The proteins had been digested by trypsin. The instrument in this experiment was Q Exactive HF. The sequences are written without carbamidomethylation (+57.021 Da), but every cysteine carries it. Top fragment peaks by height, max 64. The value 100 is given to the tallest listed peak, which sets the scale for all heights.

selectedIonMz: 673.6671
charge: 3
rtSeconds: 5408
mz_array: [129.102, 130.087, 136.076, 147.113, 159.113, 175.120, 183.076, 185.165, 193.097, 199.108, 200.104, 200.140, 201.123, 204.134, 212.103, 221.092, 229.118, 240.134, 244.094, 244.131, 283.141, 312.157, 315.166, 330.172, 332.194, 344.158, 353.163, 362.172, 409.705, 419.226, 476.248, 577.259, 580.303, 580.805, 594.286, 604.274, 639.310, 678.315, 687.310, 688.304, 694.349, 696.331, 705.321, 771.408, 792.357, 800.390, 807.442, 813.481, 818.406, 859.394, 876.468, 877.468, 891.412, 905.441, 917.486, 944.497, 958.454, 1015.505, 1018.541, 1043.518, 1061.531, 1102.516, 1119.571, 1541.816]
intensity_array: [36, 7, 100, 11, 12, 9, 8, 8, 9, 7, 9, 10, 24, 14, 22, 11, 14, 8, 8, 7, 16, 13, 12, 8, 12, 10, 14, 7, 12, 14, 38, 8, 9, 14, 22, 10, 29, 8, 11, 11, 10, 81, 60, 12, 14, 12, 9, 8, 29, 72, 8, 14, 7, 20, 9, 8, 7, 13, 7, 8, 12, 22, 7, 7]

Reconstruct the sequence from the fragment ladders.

A neutral mass of 2017.979 Da follows from the precursor at m/z 673.6671 with charge 3+.

The y ladder begins at 19.018 (water plus a proton) and is read from the C-terminus:
y1 147.113: +128.095 = K
y2 204.134: +57.021 = G
y3 332.194: +128.060 = Q
y4 419.226: +87.032 = S
y5 476.248: +57.022 = G
y6 639.310: +163.062 = Y
y7 696.331: +57.021 = G
y8 859.394: +163.063 = Y
y9 958.454: +99.060 = V
y11 1102.516: +144.062 = tentatively G + S, order unknown
Going from the last y ion to the whole peptide (MH+): 916.47 = an unresolved gap

b ions, from the N-terminus, starting at a proton (1.007):
b2 199.108: +198.101 = tentatively P + T, order unknown
b3 362.172: +163.064 = Y
b5 577.259: +215.087 = tentatively N + T, or Q + S, order unknown
b6 705.321: +128.062 = Q
b7 818.406: +113.085 = L/I
b(n) 1061.531: +243.125 = tentatively D + K, or R + S, order unknown

Across the two ladders, b 818.406 to the complement of y 1102.516: 99.07 = V

Result: {198.101}Y{215.087}QLV{144.062}VYGYGSQGK, incomplete where a mass is shown. Any L could be I.

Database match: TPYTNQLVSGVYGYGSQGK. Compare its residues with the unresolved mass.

TP accounts for the 198.101 gap (calc. 198.100).
TN accounts for the 215.087 gap (calc. 215.091).
SG accounts for the 144.062 gap (calc. 144.053).
The whole peptide comes to 2017.975 Da, against 2017.979 measured.

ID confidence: 0.99
Labelled peaks: 129.10 (y1-H2O), 130.09 (y1-NH3), 136.08 (imm Y), 147.11 (y1), 193.10 (int. YG-CO), 199.11 (b2), 204.13 (y2), 221.09 (int. YG), 244.13 (int. VSG), 315.17 (y3-NH3), 332.19 (y3), 344.16 (b3-H2O), 362.17 (b3), 419.23 (y4), 476.25 (y5), 577.26 (b5), 604.27 (int. PYTNQ), 639.31 (y6), 678.32 (y7-H2O), 687.31 (b6-H2O), 696.33 (y7), 705.32 (b6), 800.39 (b7-H2O), 818.41 (b7), 859.39 (y8), 958.45 (y9), 1043.52 (b10-H2O), 1061.53 (b10), 1102.52 (y11)